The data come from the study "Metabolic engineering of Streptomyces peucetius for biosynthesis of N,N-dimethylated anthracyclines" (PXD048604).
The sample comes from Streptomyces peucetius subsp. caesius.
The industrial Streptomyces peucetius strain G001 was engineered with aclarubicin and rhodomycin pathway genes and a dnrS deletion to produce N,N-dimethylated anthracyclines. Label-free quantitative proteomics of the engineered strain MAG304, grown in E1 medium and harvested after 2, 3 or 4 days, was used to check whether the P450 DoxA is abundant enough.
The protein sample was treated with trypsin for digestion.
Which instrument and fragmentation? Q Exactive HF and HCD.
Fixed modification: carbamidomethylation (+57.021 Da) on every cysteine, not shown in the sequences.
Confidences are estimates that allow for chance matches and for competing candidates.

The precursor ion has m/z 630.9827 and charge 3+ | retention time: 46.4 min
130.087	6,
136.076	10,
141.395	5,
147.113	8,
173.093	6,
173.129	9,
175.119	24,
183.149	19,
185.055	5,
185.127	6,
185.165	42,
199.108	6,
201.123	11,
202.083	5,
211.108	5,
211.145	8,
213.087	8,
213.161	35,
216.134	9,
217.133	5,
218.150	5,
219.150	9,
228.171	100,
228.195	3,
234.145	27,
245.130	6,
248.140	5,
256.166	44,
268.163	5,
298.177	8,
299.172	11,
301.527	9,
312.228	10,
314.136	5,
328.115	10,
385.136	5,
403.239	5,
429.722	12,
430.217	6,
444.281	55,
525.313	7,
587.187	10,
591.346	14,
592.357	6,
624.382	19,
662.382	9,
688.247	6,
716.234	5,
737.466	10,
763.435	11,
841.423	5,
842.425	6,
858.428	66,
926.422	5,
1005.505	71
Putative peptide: IVVTPDDGSDETAFPISK
How sure: 45%
Also possible: LVVTPDDGSDETAFPISK, 45%
Assignments (best match):
130.087	6 <y1-NH3>,
136.076	10 <unknown>,
141.395	5 <unknown>,
147.113	8 <y1>,
173.093	6 <unknown>,
173.129	9 <unknown>,
175.119	24 <unknown>,
183.149	19 <unknown>,
185.055	5 <unknown>,
185.127	6 <unknown>,
185.165	42 <a2>,
199.108	6 <unknown>,
201.123	11 <unknown>,
202.083	5 <unknown>,
211.108	5 <unknown>,
211.145	8 <unknown>,
213.087	8 <unknown>,
213.161	35 <b2>,
216.134	9 <y2-H2O>,
217.133	5 <unknown>,
218.150	5 <unknown>,
219.150	9 <unknown>,
228.171	100 <unknown>,
228.195	3 <unknown>,
234.145	27 <y2>,
245.130	6 <unknown>,
248.140	5 <unknown>,
256.166	44 <unknown>,
268.163	5 <unknown>,
298.177	8 <internal VTP>,
299.172	11 <unknown>,
301.527	9 <unknown>,
312.228	10 <b3>,
314.136	5 <internal TPD>,
328.115	10 <internal PDD>,
385.136	5 <internal PDDG>,
403.239	5 <unknown>,
429.722	12 <unknown>,
430.217	6 <unknown>,
444.281	55 <y4>,
525.313	7 <unknown>,
587.187	10 <unknown>,
591.346	14 <y5>,
592.357	6 <unknown>,
624.382	19 <unknown>,
662.382	9 <y6>,
688.247	6 <unknown>,
716.234	5 <unknown>,
737.466	10 <unknown>,
763.435	11 <y7>,
841.423	5 <unknown>,
842.425	6 <unknown>,
858.428	66 <unknown>,
926.422	5 <unknown>,
1005.505	71 <unknown>